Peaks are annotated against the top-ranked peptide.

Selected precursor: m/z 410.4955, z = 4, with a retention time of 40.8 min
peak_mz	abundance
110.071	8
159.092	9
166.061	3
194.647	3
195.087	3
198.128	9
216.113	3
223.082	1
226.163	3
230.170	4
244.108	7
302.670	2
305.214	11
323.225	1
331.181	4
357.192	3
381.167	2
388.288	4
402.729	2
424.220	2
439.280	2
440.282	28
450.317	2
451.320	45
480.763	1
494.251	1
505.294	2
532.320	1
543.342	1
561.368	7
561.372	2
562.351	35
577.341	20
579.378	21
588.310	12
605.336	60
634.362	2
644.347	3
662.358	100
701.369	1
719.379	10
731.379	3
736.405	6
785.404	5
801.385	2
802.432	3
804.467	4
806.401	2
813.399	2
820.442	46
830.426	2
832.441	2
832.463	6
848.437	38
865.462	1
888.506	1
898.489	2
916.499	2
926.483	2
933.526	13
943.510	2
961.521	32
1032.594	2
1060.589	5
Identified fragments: 451.32 [y1 +K(tmtpro)], 226.16 [y1 2+], 579.38 [y2 +Q], 605.34 [b2 +(tmtpro)-YH], 662.36 [b3 +G], 848.44 [b4 +W], 961.52 [b5 +L], 1060.59 [b6 +V], 561.37 [y2-H2O], 562.35 [y2-NH3], 644.35 [b3-H2O], 830.43 [b4-H2O], 943.51 [b5-H2O], 440.28 [a1], 577.34 [a2], 634.36 [a3], 820.44 [a4], 933.53 [a5], 1032.59 [a6], 195.09 [internal HG], 216.11 [internal GW-CO], 244.11 [internal GW], 357.19 [internal GWL], 381.17 [internal HGW], 494.25 [internal HGWL], 110.07 [immonium H], 159.09 [immonium W], 305.21 [whole tag]
Top candidate: (tmtpro)-YHGWLVQK(tmtpro) (0.99)
Modified residues: a TMTpro tag on the N-terminus and a TMTpro tag on K8
Monoisotopic mass: 1637.9539 Da
Precursor error: -0.6 ppm
Explained intensity: 82%
Bonds covered: 6 of 7
Organism: Rattus norvegicus
Measured neutral mass: 1637.953 Da

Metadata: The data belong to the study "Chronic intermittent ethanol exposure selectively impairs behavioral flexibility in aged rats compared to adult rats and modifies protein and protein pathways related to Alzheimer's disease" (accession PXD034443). The origin of the sample is Rattus norvegicus. Recorded for this sample: material: hippocampus; time: young adult (8 weeks old at start); tmt mix: ethanol gavage and water gavage rats; fraction: 21. enzyme=trypsin. The instrument was Q Exactive HF.